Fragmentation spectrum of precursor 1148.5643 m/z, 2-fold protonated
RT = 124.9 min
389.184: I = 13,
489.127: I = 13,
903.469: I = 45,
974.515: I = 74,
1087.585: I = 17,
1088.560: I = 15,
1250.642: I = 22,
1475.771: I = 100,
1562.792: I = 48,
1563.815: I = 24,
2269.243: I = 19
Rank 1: ELVDNYSPQYIAGGATQNSIR
How sure: 0.90
Lower-ranked matches: n/a
Theoretical neutral mass: 2295.1131 Da | Matched intensity: 82% | Backbone bonds with an ion: 6 of 20 | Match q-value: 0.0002 | Neutral mass: 2295.114 Da | Residues the ladder does not order: E1-Y6, P8-Q9, G13-R21
Peaks accounted for:
ion	m/z
y14+	1475.771
y10+	974.515
y15+	1562.792
y9+	903.469
y12+	1250.642
y11+	1087.585
internal PQY	389.184

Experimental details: Sample details: organism: Thalassiosira pseudonana; strain: CCMP1335; material: whole cells; treatment: zinc added (no cobalt); time: log phase; medium: EDTA-buffered trace metal seawater medium. The proteins were cleaved with trypsin. The mass spectrometer was Q Exactive.